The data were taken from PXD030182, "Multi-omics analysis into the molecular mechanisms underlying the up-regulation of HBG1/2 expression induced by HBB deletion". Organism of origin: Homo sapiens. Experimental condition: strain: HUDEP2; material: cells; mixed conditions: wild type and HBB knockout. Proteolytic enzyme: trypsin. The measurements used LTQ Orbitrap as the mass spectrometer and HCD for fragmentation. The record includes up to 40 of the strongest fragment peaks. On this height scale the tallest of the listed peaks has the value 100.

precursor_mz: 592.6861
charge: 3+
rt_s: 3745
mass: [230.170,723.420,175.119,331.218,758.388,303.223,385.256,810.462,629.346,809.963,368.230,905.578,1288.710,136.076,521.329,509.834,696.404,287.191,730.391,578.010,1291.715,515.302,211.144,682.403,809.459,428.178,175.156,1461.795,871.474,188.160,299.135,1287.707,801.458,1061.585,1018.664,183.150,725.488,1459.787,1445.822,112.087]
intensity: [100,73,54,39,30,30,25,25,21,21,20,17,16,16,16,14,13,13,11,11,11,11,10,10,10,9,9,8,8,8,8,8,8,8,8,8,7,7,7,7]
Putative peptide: [+229.1629]-TPSNELYK[+229.1629]PLR
Posterior probability: 99%
Modified residues: a TMT 6/10/11-plex tag on the N-terminus and a TMT 6/10/11-plex tag on K8; Molecular formula: C75[13C]8H136N18[15N]2O22; Theoretical neutral mass: 1775.0347 Da; Precursor mass error: +1.0 ppm; Cleavages seen: 7 of 10; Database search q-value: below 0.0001; Protein match: Programmed cell death 6-interacting protein (PDCD6IP, Q8WUM4); Position in protein: 479-489; Order not shown by the fragments: P2-S3, Y7-K8, P9-L10
Peak assignments:
m/z 230.170: whole tag
m/z 723.420: y10²⁺
m/z 175.119: y1
m/z 331.218: b1
m/z 758.388: b5
m/z 303.223: a1
m/z 385.256: y3
m/z 629.346: b4
m/z 368.230: y3-NH3
m/z 905.578: y5
m/z 136.076: imm(Y)
m/z 521.329: internal-YK[+229.1629]
m/z 509.834: y6²⁺
m/z 696.404: b8²⁺
m/z 730.391: a5
m/z 515.302: b3
m/z 211.144: internal-PL
m/z 428.178: internal-PSNE
m/z 871.474: b6
m/z 299.135: internal-PSN
m/z 1018.664: y6
m/z 183.150: internal-PL-CO
m/z 725.488: y4-NH3
m/z 1445.822: y10
m/z 112.087: imm(R-NH3)